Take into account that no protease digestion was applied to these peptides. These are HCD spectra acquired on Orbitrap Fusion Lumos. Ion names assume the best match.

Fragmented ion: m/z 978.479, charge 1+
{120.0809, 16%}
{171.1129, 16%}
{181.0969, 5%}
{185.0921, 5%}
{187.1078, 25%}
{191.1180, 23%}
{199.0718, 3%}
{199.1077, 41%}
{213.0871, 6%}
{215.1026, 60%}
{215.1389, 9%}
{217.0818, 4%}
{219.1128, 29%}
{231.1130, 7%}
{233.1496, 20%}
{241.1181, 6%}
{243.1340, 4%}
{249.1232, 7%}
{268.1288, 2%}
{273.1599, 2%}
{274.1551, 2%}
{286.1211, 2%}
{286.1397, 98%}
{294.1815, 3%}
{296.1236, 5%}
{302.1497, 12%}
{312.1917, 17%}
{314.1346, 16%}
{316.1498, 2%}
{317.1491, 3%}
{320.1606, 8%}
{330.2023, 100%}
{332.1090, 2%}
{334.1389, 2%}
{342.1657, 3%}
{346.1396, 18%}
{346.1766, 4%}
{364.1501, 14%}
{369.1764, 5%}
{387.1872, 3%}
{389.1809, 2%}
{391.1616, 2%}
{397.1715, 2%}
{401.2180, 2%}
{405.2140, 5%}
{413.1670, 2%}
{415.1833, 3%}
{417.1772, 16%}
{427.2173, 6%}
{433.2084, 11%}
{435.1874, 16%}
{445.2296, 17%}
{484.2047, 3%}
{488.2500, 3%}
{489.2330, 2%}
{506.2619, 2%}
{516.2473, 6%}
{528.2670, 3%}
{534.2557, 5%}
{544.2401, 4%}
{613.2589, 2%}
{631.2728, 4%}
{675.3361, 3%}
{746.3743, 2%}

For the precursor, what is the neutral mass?
(m/z − 1.00728) × 1 = 977.472 Da.

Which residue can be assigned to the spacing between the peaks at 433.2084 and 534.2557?
For a gap of 101.0473, the match is threonine (T), with residue mass 101.0477.

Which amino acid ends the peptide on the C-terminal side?
L/I = leucine or isoleucine.

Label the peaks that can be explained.
233.15 [y2], 330.20 [y3], 445.23 [y4], 215.10 [b2], 286.14 [b3], 433.21 [b4], 534.26 [b5], 215.14 [y2-H2O], 312.19 [y3-H2O], 427.22 [y4-H2O], 528.27 [y5-H2O], 675.34 [y6-H2O], 746.37 [y7-H2O], 516.25 [b5-H2O], 631.27 [b6-H2O], 187.11 [a2], 405.21 [a4], 506.26 [a5], 171.11 [internal VA], 181.10 [internal PT-H2O], 185.09 [internal DP-CO], 191.12 [internal AF-CO], 199.07 [internal TD-H2O], 199.11 [internal PT], 213.09 [internal DP], 217.08 [internal TD], 219.11 [internal AF], 231.11 [internal FT-H2O], 249.12 [internal FT], 296.12 [internal TDP-H2O], 302.15 [internal AFT-H2O], 314.13 [internal TDP], 320.16 [internal AFT], 346.14 [internal FTD-H2O], 364.15 [internal FTD], 415.18 [internal TDPT], 435.19 [internal AFTD], 120.08 [imm F]

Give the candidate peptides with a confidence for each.
DVAFTDPTL [99%]

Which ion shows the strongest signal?
For m/z 330.2023, the assignment is y3: the last 3 residues (PTL), charge 1+.

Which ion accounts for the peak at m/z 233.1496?
Peak m/z 233.1496 -> y2: the last 2 residues (TL), charge 1+.

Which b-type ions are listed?
b2, b3, b4 and b5.